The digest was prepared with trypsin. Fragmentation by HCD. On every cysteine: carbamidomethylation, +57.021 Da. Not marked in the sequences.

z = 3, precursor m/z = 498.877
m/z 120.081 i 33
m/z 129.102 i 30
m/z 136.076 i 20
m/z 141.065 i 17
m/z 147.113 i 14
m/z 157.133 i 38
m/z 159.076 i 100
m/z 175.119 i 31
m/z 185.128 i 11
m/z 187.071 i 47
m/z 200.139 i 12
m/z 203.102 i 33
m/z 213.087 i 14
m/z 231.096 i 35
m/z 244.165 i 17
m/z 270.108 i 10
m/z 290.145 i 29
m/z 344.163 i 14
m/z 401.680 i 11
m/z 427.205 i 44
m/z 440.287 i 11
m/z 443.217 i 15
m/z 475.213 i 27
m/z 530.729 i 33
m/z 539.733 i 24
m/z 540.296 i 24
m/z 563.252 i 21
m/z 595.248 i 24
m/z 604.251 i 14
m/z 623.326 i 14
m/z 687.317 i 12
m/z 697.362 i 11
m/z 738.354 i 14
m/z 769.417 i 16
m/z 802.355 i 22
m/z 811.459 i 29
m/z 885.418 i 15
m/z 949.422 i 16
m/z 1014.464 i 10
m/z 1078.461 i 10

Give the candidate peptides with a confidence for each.
DATEEFDM[Oxidation]LHDR
ID confidence: high, 99%

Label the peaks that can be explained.
120.08,Imm-F
159.08,a2
175.12,y1
187.07,b2
203.10,internal TE-CO
213.09,internal TE-H2O
231.10,internal TE
270.11,b3-H2O
290.15,y2
344.16,y5 2+
401.68,y6 2+
427.21,y3
475.21,y7 2+
530.73,y8-H2O 2+
539.73,y8 2+
540.30,y4
595.25,y9-H2O 2+
604.25,y9 2+
623.33,y5-CH4SO
687.32,y5
738.35,y6-CH4SO
802.36,y6
885.42,y7-CH4SO
949.42,y7
1014.46,y8-CH4SO
1078.46,y8

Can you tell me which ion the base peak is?
What appears at m/z 159.076 is a2, namely the first 2 residues (DA), charge 1+, minus CO.

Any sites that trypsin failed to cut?
The peptide contains none.

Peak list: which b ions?
b2.